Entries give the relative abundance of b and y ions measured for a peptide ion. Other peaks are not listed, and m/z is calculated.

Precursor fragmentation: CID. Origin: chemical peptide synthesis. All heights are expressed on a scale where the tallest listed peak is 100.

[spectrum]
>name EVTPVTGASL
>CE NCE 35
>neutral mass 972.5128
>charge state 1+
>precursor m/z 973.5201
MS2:
  m/z 448.240, abundance 19, id y5
  m/z 526.287, abundance 14, id b5
  m/z 547.309, abundance 2, id y6
  m/z 627.335, abundance 11, id b6
  m/z 644.361, abundance 100, id y7
  m/z 684.356, abundance 7, id b7
  m/z 745.409, abundance 39, id y8
  m/z 755.393, abundance 71, id b8
  m/z 842.425, abundance 41, id b9

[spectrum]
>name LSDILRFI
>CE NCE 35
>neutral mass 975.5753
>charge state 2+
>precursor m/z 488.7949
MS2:
  m/z 201.123, abundance 31, id b2
  m/z 279.170, abundance 38, id y2
  m/z 316.150, abundance 41, id b3
  m/z 331.223, abundance 14, id y5++
  m/z 388.737, abundance 14, id y6++
  m/z 423.248, abundance 31, id b7++
  m/z 429.234, abundance 52, id b4
  m/z 432.253, abundance 14, id y7++
  m/z 435.271, abundance 52, id y3
  m/z 542.318, abundance 21, id b5
  m/z 548.355, abundance 100, id y4
  m/z 661.440, abundance 28, id y5
  m/z 698.420, abundance 38, id b6
  m/z 776.466, abundance 76, id y6
  m/z 845.488, abundance 24, id b7
  m/z 863.499, abundance 21, id y7

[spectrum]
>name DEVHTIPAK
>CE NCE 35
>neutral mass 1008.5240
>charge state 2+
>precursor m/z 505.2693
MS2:
  m/z 147.113, abundance 7, id y1
  m/z 218.150, abundance 9, id y2
  m/z 245.077, abundance 64, id b2
  m/z 315.203, abundance 100, id y3
  m/z 333.700, abundance 42, id y6++
  m/z 344.145, abundance 13, id b3
  m/z 383.235, abundance 100, id y7++
  m/z 428.287, abundance 38, id y4
  m/z 432.217, abundance 18, id b8++
  m/z 447.756, abundance 29, id y8++
  m/z 481.204, abundance 33, id b4
  m/z 529.334, abundance 62, id y5
  m/z 582.252, abundance 22, id b5
  m/z 666.393, abundance 98, id y6
  m/z 695.336, abundance 40, id b6
  m/z 765.462, abundance 27, id y7
  m/z 863.426, abundance 22, id b8

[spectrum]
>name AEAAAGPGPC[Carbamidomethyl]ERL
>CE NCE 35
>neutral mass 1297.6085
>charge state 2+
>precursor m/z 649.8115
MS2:
  m/z 201.087, abundance 5, id b2
  m/z 272.124, abundance 13, id b3
  m/z 288.203, abundance 5, id y2
  m/z 343.161, abundance 12, id b4
  m/z 366.179, abundance 2, id y6++
  m/z 414.198, abundance 21, id b5
  m/z 417.246, abundance 5, id y3
  m/z 443.216, abundance 11, id y8++
  m/z 471.220, abundance 23, id b6
  m/z 478.735, abundance 9, id y9++
  m/z 514.253, abundance 14, id y10++
  m/z 549.772, abundance 35, id y11++
  m/z 568.273, abundance 4, id b7
  m/z 577.276, abundance 5, id y4
  m/z 584.264, abundance 34, id b12++
  m/z 614.293, abundance 7, id y12++
  m/z 625.294, abundance 11, id b8
  m/z 674.329, abundance 12, id y5
  m/z 722.347, abundance 2, id b9
  m/z 731.350, abundance 8, id y6
  m/z 828.403, abundance 86, id y7
  m/z 882.377, abundance 4, id b10
  m/z 885.425, abundance 100, id y8
  m/z 956.462, abundance 37, id y9
  m/z 1011.420, abundance 4, id b11
  m/z 1027.499, abundance 9, id y10
  m/z 1098.536, abundance 4, id y11